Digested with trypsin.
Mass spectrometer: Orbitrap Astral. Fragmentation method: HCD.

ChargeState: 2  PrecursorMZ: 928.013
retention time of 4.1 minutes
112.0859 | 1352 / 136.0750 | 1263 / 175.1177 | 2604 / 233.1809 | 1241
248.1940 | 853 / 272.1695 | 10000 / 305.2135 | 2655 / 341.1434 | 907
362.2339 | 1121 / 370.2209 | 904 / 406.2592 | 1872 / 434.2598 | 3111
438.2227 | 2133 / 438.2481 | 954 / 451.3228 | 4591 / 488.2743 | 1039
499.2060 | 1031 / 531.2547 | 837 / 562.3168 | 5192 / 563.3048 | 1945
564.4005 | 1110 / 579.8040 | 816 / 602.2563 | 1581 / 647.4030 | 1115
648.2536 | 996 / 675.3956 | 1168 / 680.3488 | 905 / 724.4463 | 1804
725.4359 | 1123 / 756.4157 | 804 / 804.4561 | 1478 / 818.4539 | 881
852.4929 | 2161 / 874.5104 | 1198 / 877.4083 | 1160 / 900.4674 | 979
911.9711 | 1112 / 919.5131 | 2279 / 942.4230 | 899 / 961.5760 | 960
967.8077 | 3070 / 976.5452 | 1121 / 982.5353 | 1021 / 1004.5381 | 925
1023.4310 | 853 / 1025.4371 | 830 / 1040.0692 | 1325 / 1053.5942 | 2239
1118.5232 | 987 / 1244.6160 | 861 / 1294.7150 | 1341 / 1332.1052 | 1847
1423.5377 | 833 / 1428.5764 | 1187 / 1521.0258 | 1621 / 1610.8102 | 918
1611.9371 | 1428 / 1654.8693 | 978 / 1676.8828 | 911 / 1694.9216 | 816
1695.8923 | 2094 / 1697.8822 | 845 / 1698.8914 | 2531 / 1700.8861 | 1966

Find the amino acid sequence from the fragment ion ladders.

The precursor appears at m/z 928.013 with charge 2+; its neutral mass is 1854.011 Da.

y series, C-terminal end first, starting from the mass of water plus a proton (19.018):
y1 451.3228: +432.3050 = K(+304.21)
y2 564.4005: +113.0777 = L/I
y3 724.4463: +160.0458 = C(+57.02)
y4 852.4929: +128.0466 = Q
What remains between the final y ion and the whole peptide (MH+)? 1002.53 = a gap (residues unknown)

b series | from N-terminus | start H+ (1.007):
b1 434.2598: +433.2525 = E with the terminal +304.21
b2 562.3168: +128.0570 = Q
b3 675.3956: +113.0788 = L/I
b5 874.5104: +199.1148 = a gap, perhaps A + Q

Between the cleavages of b 874.5104 and y 852.4929, by the precursor mass: 129.02 = E

From these steps alone: (tmtpro)-EQL<199.1148>EQC(cam)LK(tmtpro). Mass does not tell L from I, so L stands for either.

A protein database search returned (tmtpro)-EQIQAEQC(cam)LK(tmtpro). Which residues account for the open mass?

QA weighs 199.096, for the gap of 199.1148.
Calculated mass 1854.017 Da; observed 1854.011 Da.

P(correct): 99%
Identified fragments: y1 +K(tmtpro) 451.3228 | y2 +L 564.4005 | y3 +C(cam) 724.4463 | y4 +Q 852.4929 | b1 +(tmtpro)-E 434.2598 | b2 +Q 562.3168 | b3 +I 675.3956 | b5 +QA 874.5104 | a1 406.2592 | a3 647.4030 | parent-NH3(2+) 919.5131 | intact tag 305.2135